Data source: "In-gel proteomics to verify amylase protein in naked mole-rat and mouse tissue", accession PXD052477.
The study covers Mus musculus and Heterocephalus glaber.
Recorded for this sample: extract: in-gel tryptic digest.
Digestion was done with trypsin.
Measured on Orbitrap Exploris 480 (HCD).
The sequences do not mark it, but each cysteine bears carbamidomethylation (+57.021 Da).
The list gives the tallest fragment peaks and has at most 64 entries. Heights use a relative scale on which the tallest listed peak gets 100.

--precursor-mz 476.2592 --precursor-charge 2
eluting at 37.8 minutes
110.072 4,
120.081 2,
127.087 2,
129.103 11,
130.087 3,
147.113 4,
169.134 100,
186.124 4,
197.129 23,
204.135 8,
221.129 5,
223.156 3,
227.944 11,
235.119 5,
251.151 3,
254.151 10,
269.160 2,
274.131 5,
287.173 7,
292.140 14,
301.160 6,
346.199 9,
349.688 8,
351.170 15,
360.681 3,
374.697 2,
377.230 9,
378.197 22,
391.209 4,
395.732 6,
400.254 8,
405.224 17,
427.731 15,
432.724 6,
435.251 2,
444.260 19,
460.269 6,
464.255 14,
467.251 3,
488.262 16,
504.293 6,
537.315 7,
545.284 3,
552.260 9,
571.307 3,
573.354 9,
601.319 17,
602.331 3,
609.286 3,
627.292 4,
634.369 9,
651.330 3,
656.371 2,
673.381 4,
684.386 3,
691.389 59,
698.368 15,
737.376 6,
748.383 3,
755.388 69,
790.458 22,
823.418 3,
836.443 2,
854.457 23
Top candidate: PVGPHIM[Oxidation]GK (confident)
Calculated mass: 950.5008 Da
Precursor error: +3.2 ppm
Backbone bonds with an ion: 8 of 8
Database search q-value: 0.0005
Neutral mass: 950.504 Da
Peptide ends: one end was not made by the enzyme
Residues the ladder does not order: none
Peak annotations: 110.072 = imm(H) | 129.103 = y1-H2O | 130.087 = y1-NH3 | 147.113 = y1 | 169.134 = a2 | 186.124 = y2-H2O | 197.129 = b2 | 204.135 = y2 | 223.156 = int HI-CO | 235.119 = int PH | 251.151 = int HI | 254.151 = b3 | 269.160 = y5-CH4SO²⁺ | 287.173 = y3-CH4SO | 292.140 = int GPH | 301.160 = y5²⁺ | 346.199 = y7-CH4SO²⁺ | 349.688 = y6²⁺ | 351.170 = y3 | 374.697 = b7²⁺ | 378.197 = y7²⁺ | 391.209 = int VGPH | 395.732 = y8-CH4SO²⁺ | 400.254 = y4-CH4SO | 405.224 = int GPHI | 427.731 = y8²⁺ | 444.260 = precursor-CH4SO²⁺ | 460.269 = a5 | 464.255 = y4 | 467.251 = precursor-H2O²⁺ | 488.262 = b5 | 537.315 = y5-CH4SO | 552.260 = int PHIM[Oxidation]G | 601.319 = y5 | 634.369 = y6-CH4SO | 684.386 = b7-CH4SO | 691.389 = y7-CH4SO | 698.368 = y6 | 748.383 = b7 | 755.388 = y7 | 790.458 = y8-CH4SO | 854.457 = y8